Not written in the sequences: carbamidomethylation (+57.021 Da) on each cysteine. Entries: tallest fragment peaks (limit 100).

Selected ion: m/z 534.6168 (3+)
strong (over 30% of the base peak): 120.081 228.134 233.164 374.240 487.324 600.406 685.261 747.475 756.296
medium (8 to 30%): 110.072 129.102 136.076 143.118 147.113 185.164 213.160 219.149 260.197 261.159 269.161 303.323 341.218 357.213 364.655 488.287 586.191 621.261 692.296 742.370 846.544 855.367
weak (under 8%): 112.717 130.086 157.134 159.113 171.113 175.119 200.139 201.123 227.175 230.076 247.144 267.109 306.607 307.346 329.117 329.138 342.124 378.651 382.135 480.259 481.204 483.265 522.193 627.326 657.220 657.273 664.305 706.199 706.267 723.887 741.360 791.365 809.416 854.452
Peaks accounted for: 110.072 is imm(H); 120.081 is imm(F); 129.102 is y1-H2O; 130.086 is y1-NH3; 143.118 is VA-CO internal; 147.113 is y1; 171.113 is VA internal; 200.139 is IN-CO internal; 219.149 is VF-CO internal; 227.175 is II internal; 228.134 is IN internal; 233.164 is FI-CO internal; 247.144 is VF internal; 260.197 is y2; 261.159 is FI internal; 267.109 is HE internal; 341.218 is IIN internal; 342.124 is b3; 357.213 is y3-NH3; 374.240 is y3; 378.651 is b7++; 382.135 is HED internal; 481.204 is HEDV internal; 487.324 is y4; 488.287 is FIIN internal; 522.193 is b5-CH4SO; 586.191 is b5; 600.406 is y5; 621.261 is b6-CH4SO; 685.261 is b6; 692.296 is b7-CH4SO; 747.475 is y6; 756.296 is b7; 791.365 is b8-CH4SO; 846.544 is y7; 855.367 is b8
Best match: GM[+15.9949]HEDVAVFIINLK - 99%
Modifications: oxidation on M2
Calculated monoisotopic mass: 1600.8283 Da
Mass error: +0.2 ppm
Bonds covered: 10 of 13
Measured neutral mass: 1600.829 Da
Residues the ladder does not order: G1-H3, E4-D5

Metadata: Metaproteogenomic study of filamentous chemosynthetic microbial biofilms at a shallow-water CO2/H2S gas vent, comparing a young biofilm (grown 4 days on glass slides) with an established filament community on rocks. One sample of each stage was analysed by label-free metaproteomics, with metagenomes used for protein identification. Recorded for this sample: organism: microbial mat metagenome (Epsilon- and Gammaproteobacteria); material: filamentous microbial biofilm; setting: shallow-water marine gas vent, about 3 m depth; extract: total protein, Laemmli buffer and urea, in-gel trypsin digest; method: label-free nanoLC-MS/MS, C18, Q Exactive HF, data-dependent acquisition. The proteins were cleaved with trypsin.